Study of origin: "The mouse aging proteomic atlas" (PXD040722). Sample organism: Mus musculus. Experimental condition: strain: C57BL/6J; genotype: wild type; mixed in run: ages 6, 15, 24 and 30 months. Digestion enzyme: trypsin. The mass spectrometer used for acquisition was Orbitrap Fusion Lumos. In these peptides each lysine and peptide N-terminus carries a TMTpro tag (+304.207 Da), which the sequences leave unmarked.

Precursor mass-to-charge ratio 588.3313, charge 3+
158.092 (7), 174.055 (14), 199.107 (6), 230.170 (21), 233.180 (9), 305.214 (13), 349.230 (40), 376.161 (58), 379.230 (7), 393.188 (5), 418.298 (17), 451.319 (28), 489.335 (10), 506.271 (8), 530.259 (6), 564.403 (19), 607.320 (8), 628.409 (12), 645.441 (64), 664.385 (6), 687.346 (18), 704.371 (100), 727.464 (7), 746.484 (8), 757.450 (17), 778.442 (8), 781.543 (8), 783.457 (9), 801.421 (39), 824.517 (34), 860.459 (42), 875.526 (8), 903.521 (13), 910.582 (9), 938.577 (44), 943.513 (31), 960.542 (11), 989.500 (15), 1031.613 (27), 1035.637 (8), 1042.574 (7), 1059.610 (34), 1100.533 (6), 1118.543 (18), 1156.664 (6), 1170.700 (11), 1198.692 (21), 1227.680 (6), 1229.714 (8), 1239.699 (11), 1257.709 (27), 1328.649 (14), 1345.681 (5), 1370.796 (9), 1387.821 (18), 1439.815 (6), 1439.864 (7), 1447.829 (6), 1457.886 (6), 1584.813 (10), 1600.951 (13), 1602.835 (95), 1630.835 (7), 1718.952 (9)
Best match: IAREEGVPTLW(diox)R
Confidence: very likely
PTMs: dioxidation on W11
Error: +1.3 ppm
Bond coverage: 10 of 11
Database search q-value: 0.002
From protein: Mitochondrial 2-oxoglutarate/malate carrier protein (Slc25a11, Q9CR62)
Location: 171-182
Organism: Mus musculus
Residues whose order the peaks leave open: W11-R12
Explained peaks: [(393.188, "y(2)"), (506.271, "y(3)"), (607.320, "y(4)"), (704.371, "y(5)"), (860.459, "y(7)"), (989.500, "y(8)"), (1118.543, "y(9)"), (1345.681, "y(11)"), (418.298, "b(1)"), (489.335, "b(2)"), (645.441, "b(3)"), (903.521, "b(5)"), (960.542, "b(6)"), (1059.610, "b(7)"), (1156.664, "b(8)"), (1257.709, "b(9)"), (1370.796, "b(10)"), (158.092, "y(1)-NH3"), (376.161, "y(2)-NH3"), (687.346, "y(5)-NH3"), (1100.533, "y(9)-H2O"), (1328.649, "y(11)-NH3"), (628.409, "b(3)-NH3"), (757.450, "b(4)-NH3"), (379.230, "b(4)-NH3^2"), (943.513, "b(6)-NH3"), (1042.574, "b(7)-NH3"), (1239.699, "b(9)-H2O"), (875.526, "a(5)"), (1031.613, "a(7)"), (1229.714, "a(9)"), (199.107, "int. PT"), (530.259, "int. PTLW(diox)"), (305.214, "tag ion")]